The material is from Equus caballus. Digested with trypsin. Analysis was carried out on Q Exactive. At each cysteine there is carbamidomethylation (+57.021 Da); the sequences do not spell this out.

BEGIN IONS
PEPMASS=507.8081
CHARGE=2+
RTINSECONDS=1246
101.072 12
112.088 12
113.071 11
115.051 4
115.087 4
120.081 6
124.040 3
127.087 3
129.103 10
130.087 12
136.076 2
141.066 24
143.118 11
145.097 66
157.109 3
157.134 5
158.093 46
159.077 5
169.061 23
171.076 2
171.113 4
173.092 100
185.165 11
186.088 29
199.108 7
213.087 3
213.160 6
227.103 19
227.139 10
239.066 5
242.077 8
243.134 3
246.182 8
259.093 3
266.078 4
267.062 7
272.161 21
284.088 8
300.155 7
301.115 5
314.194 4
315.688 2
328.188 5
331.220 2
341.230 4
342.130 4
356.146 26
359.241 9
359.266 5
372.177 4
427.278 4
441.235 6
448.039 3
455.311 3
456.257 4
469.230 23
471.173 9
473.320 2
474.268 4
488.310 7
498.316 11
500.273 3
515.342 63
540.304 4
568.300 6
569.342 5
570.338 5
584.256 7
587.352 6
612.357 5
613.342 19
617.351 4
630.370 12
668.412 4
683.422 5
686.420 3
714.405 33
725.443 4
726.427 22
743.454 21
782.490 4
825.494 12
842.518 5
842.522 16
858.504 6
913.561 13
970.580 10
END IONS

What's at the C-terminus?
Arginine, R.

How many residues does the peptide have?
The peptide has 9 residues.

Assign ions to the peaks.
331.22 (y2); 515.34 (y4); 630.37 (y5); 315.69 (y5(2+)); 743.45 (y6); 842.52 (y7); 913.56 (y8); 173.09 (b2); 272.16 (b3); 500.27 (b5); 157.11 (y1-H2O); 158.09 (y1-NH3); 314.19 (y2-NH3); 427.28 (y3-NH3); 498.32 (y4-NH3); 612.36 (y5-H2O); 613.34 (y5-NH3); 725.44 (y6-H2O); 726.43 (y6-NH3); 825.49 (y7-NH3); 145.10 (a2); 143.12 (int. AV-CO); 171.11 (int. AV); 185.17 (int. VL-CO); 213.16 (int. VL); 300.16 (int. LDA); 328.19 (int. VLD); 341.23 (int. AIR); 456.26 (int. DAIR); 112.09 (imm. R-NH3)

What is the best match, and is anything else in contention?
TAVLDAIRR [99%]

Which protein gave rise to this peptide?
Collagen alpha-3(VI) chain (COL6A3, A0A5F5PTP6), residues 1603 to 1611.

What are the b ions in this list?
b2, b3 and b5.

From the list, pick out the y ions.
y2, y4, y5, y6, y7 and y8.

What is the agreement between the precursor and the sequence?
From the calculated m/z, 507.8064, an error of +3.4 ppm follows.